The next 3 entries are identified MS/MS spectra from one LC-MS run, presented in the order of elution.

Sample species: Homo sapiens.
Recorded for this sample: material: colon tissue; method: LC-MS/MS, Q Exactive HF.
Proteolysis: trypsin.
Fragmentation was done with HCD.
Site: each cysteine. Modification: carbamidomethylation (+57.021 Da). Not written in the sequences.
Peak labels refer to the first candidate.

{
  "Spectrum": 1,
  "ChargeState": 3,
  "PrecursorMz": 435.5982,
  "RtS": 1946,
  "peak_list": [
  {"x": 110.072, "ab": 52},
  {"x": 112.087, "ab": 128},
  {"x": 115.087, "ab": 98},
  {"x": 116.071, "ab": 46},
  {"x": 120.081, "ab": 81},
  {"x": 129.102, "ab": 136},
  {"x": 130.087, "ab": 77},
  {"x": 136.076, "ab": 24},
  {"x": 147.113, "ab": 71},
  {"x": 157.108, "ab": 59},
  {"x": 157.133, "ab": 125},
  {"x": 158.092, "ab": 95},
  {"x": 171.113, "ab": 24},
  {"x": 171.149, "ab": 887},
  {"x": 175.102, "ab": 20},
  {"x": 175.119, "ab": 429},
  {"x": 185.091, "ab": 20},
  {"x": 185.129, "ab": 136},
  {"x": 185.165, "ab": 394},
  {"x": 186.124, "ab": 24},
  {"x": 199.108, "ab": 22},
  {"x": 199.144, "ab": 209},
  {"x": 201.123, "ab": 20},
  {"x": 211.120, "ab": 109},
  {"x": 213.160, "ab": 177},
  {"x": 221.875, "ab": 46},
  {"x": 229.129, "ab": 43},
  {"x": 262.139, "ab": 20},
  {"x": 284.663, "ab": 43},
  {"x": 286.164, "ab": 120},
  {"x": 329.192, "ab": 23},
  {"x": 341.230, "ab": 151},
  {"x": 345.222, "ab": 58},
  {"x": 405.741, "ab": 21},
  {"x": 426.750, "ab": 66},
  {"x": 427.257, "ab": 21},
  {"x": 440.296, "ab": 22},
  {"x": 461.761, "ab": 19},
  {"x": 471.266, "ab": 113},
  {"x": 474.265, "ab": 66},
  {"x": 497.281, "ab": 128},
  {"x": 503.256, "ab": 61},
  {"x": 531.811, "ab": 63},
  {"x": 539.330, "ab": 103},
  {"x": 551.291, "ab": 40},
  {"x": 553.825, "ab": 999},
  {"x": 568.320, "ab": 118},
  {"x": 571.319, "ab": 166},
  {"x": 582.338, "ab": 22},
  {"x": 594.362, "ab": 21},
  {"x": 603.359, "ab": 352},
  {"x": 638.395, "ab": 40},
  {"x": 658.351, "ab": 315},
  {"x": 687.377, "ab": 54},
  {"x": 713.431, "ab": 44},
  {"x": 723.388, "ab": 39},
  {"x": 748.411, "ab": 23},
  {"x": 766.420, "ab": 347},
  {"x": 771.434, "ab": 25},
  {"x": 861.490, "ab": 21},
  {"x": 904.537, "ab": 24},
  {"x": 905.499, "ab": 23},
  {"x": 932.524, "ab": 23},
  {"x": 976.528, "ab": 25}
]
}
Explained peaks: imm(R-NH3) (112.087) | y_1-H2O (157.108) | internal IA-CO (157.133) | y_1-NH3 (158.092) | internal PT-CO (171.113) | a_2 (171.149) | y_1 (175.119) | internal IA (185.129) | internal VI-CO (185.165) | internal PT (199.108) | b_2 (199.144) | internal VI (213.160) | y_2-NH3 (229.129) | y_5²⁺ (284.663) | internal IAR (341.230) | internal VIAR (440.296) | y_8²⁺ (461.761) | y_4 (471.266) | y_9²⁺ (497.281) | y_5-NH3 (551.291) | y_10²⁺ (553.825) | y_5 (568.320) | y_11²⁺ (603.359) | y_7-H2O (748.411) | y_7 (766.420) | y_8-NH3 (905.499) | y_9-NH3 (976.528)
Suggested sequence: VVIARPTPPQAR, firm
Calculated monoisotopic mass: 1303.7725 Da
Precursor neutral mass: 1303.773 Da

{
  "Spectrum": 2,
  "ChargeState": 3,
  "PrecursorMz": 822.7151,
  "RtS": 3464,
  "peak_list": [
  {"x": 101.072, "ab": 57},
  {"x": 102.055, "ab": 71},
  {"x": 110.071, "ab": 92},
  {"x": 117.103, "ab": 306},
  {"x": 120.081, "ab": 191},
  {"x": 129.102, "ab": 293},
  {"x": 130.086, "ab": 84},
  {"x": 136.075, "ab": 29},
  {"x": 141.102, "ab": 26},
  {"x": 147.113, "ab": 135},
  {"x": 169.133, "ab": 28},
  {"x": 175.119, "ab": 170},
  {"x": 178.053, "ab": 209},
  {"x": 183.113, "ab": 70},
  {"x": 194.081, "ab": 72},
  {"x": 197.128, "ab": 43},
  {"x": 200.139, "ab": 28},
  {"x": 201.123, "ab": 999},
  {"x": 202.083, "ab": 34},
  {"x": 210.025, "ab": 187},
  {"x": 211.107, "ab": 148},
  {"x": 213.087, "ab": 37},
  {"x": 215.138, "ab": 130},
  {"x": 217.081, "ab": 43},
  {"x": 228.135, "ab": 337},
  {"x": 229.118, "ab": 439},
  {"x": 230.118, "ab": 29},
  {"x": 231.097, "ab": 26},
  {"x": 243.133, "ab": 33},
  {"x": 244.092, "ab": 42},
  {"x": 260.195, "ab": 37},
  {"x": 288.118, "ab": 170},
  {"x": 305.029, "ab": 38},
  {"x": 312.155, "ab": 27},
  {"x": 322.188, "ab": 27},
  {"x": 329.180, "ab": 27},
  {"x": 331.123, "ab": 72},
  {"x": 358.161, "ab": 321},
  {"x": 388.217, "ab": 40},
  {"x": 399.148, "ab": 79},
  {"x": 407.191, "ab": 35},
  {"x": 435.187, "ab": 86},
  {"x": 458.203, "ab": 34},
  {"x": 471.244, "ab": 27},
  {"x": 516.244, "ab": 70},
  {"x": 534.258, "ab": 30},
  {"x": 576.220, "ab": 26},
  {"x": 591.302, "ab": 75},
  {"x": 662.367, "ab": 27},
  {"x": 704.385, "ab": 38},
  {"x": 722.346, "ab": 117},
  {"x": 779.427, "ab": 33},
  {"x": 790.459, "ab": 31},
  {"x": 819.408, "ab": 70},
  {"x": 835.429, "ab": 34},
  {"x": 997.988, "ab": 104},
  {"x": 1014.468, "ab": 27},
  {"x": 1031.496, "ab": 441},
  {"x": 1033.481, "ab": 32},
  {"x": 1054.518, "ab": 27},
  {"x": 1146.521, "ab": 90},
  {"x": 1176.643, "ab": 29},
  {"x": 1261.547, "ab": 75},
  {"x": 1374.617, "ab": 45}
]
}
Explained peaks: imm(Q) (101.072) | imm(E) (102.055) | imm(F) (120.081) | y_1 (175.119) | a_2 (200.139) | b_2-NH3 (211.107) | b_2 (228.135) | internal TDA (288.118) | b_3-NH3 (312.155) | b_3 (329.180) | internal SNE (331.123) | internal ELD (358.161) | internal TDAF (435.187) | y_8²⁺ (516.244) | y_4 (591.302) | y_5 (704.385) | y_6 (819.408) | y_8-NH3 (1014.468) | y_8 (1031.496) | y_9 (1146.521) | y_10 (1261.547) | y_11 (1374.617)
Suggested sequence: VQTDAFVSNELDDPDDLQCKR picked at isotope +1, good
Calculated monoisotopic mass: 2464.1176 Da
Precursor neutral mass: 2465.123 Da (M+1 peak)

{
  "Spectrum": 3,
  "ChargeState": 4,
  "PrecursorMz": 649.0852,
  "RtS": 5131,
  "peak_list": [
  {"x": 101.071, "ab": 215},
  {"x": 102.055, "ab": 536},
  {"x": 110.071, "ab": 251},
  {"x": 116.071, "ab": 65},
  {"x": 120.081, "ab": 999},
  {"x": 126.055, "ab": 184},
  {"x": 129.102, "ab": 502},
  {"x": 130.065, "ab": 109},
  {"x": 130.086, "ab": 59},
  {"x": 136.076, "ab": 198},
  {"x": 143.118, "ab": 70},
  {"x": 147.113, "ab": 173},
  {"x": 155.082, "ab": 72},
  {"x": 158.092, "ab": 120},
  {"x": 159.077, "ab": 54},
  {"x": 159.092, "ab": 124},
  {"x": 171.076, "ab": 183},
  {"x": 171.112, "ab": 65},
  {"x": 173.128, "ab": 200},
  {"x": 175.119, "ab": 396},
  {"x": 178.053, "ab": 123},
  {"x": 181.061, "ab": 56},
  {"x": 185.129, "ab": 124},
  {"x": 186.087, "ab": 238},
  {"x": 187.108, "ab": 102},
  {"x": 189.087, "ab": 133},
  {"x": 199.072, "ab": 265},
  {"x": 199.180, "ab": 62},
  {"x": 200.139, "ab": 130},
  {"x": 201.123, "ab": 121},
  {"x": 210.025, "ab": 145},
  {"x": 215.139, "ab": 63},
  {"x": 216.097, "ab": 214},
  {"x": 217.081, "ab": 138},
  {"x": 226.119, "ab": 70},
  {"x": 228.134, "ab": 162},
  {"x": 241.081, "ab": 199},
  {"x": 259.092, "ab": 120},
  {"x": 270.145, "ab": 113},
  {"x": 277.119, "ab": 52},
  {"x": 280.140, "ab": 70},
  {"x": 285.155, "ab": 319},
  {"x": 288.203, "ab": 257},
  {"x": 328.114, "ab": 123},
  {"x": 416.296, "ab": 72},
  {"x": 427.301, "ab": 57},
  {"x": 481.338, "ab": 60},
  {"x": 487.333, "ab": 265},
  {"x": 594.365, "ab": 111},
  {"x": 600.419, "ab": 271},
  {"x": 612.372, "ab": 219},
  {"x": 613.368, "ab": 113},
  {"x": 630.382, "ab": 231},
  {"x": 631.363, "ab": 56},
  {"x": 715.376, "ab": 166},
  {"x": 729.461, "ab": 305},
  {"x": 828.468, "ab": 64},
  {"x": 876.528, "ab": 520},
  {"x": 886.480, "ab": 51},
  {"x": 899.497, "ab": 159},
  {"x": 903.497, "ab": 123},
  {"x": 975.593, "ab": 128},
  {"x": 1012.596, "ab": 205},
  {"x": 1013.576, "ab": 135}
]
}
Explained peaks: imm(Q) (101.071) | a_1 (102.055) | imm(F) (120.081) | y_1-NH3 (158.092) | y_1 (175.119) | a_2 (189.087) | b_2-H2O (199.072) | y_3-NH3²⁺ (200.139) | b_2 (217.081) | b_3-H2O (328.114) | y_3 (416.296) | y_4 (487.333) | y_5 (600.419) | y_6 (729.461) | y_7 (876.528) | y_8 (975.593)
Suggested sequence: ESEEENLNKSEISQVFEIALKR picked at isotope +1, good
Calculated monoisotopic mass: 2591.3079 Da
Precursor neutral mass: 2592.312 Da (M+1 peak)